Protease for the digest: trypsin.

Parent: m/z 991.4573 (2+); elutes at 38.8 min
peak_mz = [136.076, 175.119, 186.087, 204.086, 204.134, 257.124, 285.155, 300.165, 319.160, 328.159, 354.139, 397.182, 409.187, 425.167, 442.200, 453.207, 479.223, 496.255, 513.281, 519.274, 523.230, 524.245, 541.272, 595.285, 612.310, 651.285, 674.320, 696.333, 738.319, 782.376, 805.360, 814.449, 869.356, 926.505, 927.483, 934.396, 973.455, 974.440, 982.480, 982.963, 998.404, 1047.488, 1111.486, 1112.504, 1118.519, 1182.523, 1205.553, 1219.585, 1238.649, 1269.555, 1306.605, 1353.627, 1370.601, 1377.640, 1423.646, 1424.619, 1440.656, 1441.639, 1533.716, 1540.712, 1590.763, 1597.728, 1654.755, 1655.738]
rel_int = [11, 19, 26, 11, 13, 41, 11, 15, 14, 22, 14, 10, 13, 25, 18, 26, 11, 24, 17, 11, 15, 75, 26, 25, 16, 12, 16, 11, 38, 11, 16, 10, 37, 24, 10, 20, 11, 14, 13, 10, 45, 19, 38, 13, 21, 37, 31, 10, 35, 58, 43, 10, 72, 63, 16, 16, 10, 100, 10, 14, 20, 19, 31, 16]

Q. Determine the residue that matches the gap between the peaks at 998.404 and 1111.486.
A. The match is leucine or isoleucine (L/I): gap 113.082, residue mass 113.084.

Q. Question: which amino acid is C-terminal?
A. R = arginine.

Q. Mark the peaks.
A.
- 175.12: y1
- 409.19: y3
- 523.23: y4
- 651.29: y5
- 738.32: y6
- 869.36: y7
- 998.40: y8
- 1111.49: y9
- 1182.52: y10
- 1269.56: y11
- 1370.60: y12
- 1441.64: y13
- 1540.71: y14
- 1597.73: y15
- 1654.76: y16
- 257.12: b3
- 328.16: b4
- 442.20: b6
- 541.27: b7
- 612.31: b8
- 674.32: y6-CH4SO
- 805.36: y7-CH4SO
- 1047.49: y9-CH4SO
- 1118.52: y10-CH4SO
- 1205.55: y11-CH4SO
- 1306.61: y12-CH4SO
- 1377.64: y13-CH4SO
- 1424.62: y13-NH3
- 524.25: b7-NH3
- 595.29: b8-NH3
- 696.33: b9-NH3
- 782.38: b10-H2O
- 300.17: a4
- 513.28: a7
- 186.09: internal AN
- 285.16: internal AGGV

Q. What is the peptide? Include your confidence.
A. AANAGGVATSALEMSQNSM[Oxidation]R
Conf.: near certain, 99%

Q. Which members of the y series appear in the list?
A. y1, y3, y4, y5, y6, y7, y8, y9, y10, y11, y12, y13, y14, y15 and y16.

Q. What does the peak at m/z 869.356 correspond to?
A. The signal at m/z 869.356 is annotated y7: the last 7 residues (MSQNSMR), charge 1+.

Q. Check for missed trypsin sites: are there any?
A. The peptide contains none.